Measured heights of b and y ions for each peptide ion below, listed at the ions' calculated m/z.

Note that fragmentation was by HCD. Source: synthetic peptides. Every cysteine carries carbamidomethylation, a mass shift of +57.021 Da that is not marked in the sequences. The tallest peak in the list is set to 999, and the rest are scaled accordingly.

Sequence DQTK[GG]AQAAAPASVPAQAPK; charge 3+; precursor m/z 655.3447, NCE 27
1353.676|20 b13
1178.653|10 y13
1107.616|20 y12
1036.579|90 y11
999.485|420 b9
965.541|939 y10
928.448|140 b8
868.489|180 y9
860.971|20 y17++
857.411|70 b7
797.452|340 y8
786.374|80 b6
710.420|100 y7
658.315|50 b5
627.807|10 b12++
611.351|999 y6
587.278|20 b4
548.773|20 b10++
518.793|80 y11++
514.298|20 y5
500.246|70 b9++
483.274|829 y10++
464.728|140 b8++
443.261|20 y4
429.209|80 b7++
393.691|20 b6++
345.140|40 b3
315.203|30 y3
306.179|90 y6++
244.166|70 y2
244.093|150 b2
147.113|10 y1

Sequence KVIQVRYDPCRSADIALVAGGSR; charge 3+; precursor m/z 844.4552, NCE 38
1135.607|20 b21++
1116.601|70 y12
1043.067|20 b18++
1029.569|50 y11
1002.573|519 b8
993.533|40 b17++
958.532|40 y10
936.991|30 b16++
844.930|130 b14++
843.505|260 y9
765.396|999 y15++
730.421|80 y8
724.483|30 b6
659.383|60 y7
636.855|40 y13++
546.299|70 y6
447.231|70 y5
376.194|40 y4
341.255|20 b3
262.151|10 y2
228.171|20 b2
175.119|220 y1

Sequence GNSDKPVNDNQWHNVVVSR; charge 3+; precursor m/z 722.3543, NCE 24
832.419|999 y14++
810.458|166 y7
673.399|166 y6
619.823|333 y10++

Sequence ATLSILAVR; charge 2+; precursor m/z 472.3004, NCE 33
872.556|20 y8
771.509|500 y7
658.425|999 y6
571.393|360 y5
458.309|470 y4
373.208|40 b4
345.224|190 y3
274.187|50 y2
175.119|140 y1
173.092|180 b2

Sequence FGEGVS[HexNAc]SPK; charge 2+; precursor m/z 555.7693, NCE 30
963.463|370 y8
906.441|270 y7
777.399|380 y6
720.377|70 y5
621.309|310 y4
490.230|120 b5
391.161|170 b4
334.140|310 b3
331.198|450 y3
244.166|519 y2
205.097|999 b2
147.113|100 y1

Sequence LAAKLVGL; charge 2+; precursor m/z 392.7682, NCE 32
671.445|350 y7
653.434|100 b7
600.408|490 y6
596.413|60 b6
529.371|210 y5
497.345|150 b5
401.276|100 y4
384.261|999 b4
288.192|80 y3
256.166|80 b3
189.123|350 y2
185.128|490 b2
132.102|390 y1

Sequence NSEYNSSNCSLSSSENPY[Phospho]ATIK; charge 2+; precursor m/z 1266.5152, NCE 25
1924.799|20 y17
1837.767|20 y16
1760.666|70 b16
1750.735|40 y15
1646.624|50 b15
1636.692|70 y14
1517.581|20 b14
1476.662|130 y13
1430.549|30 b13
1389.630|100 y12
1343.517|90 b12
1276.546|619 y11
1256.485|160 b11
1209.494|50 y21++
1189.514|330 y10
1165.978|80 y20++
1143.401|50 b10
1102.482|240 y9
1101.456|230 y19++
1056.369|110 b9
1019.925|130 y18++
1015.450|100 y8
962.903|30 y17++
919.387|20 y16++
896.338|60 b8
886.407|370 y7
782.295|50 b7
772.364|999 y6
695.263|80 b6
675.311|40 y5
608.231|110 b5
494.188|90 b4
432.282|170 y4
361.245|200 y3
331.125|90 b3
260.197|70 y2
202.082|70 b2
147.113|50 y1

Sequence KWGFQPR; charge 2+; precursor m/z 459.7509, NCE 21
790.399|999 y6
604.320|692 y5
395.703|77 y6++
315.182|77 b2

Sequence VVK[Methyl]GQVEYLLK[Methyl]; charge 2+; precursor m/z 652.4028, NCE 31
1143.677|80 b10
1105.662|260 y9
1030.593|120 b9
963.551|460 y8
917.509|110 b8
906.529|20 y7
778.471|60 y6
754.446|100 b7
679.403|30 y5
625.403|20 b6
602.869|360 y10++
553.334|999 y9++
550.360|120 y4
526.335|30 b5
459.258|20 b8++
398.276|20 b4
387.297|20 y3
274.213|140 y2
199.144|50 b2
161.128|180 y1

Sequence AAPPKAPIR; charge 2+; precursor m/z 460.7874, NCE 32
778.493|90 y7
681.441|330 y6
584.388|60 y5
456.293|70 y4
425.269|20 y8++
389.750|999 y7++
385.256|30 y3
341.224|290 y6++
292.698|20 y5++
175.119|20 y1
143.081|20 b2

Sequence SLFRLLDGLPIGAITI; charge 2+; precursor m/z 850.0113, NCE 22
1466.873|220 b14
1353.789|320 b13
1282.752|50 b12
1225.730|250 b11
1082.646|10 y11
1015.594|999 b9
969.562|20 y10
902.509|40 b8
854.535|30 y9
845.488|190 b7
797.513|20 y8
784.464|400 b15++
733.940|220 b14++
730.461|150 b6
684.429|749 y7
677.398|889 b13++
641.880|460 b12++
617.377|30 b5
613.369|90 b11++
556.827|140 b10++
508.300|50 b9++
504.293|30 b4
474.292|80 y5
417.271|20 y4
346.234|120 y3
233.150|619 y2
132.102|20 y1

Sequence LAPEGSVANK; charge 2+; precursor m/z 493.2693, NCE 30
872.447|10 y9
801.410|160 y8
704.357|80 y7
575.315|120 y6
436.727|30 y9++
401.209|999 y8++
332.193|20 y3
261.156|10 y2
185.128|60 b2
147.113|20 y1

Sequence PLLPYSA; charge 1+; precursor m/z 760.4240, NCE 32
671.376|30 b6
584.344|20 b5
550.287|200 y5
437.203|999 y4
421.281|70 b4
340.150|150 y3
324.228|210 b3
211.144|869 b2
177.087|50 y2

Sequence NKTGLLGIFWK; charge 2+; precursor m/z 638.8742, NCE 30
1034.603|879 y9
944.556|200 b9
933.556|999 y8
797.488|210 b8
763.450|160 y6
650.366|370 y5
627.382|120 b6
581.853|340 y10++
514.298|100 b5
480.261|380 y3
344.193|220 b3
333.192|410 y2
243.145|300 b2
147.113|250 y1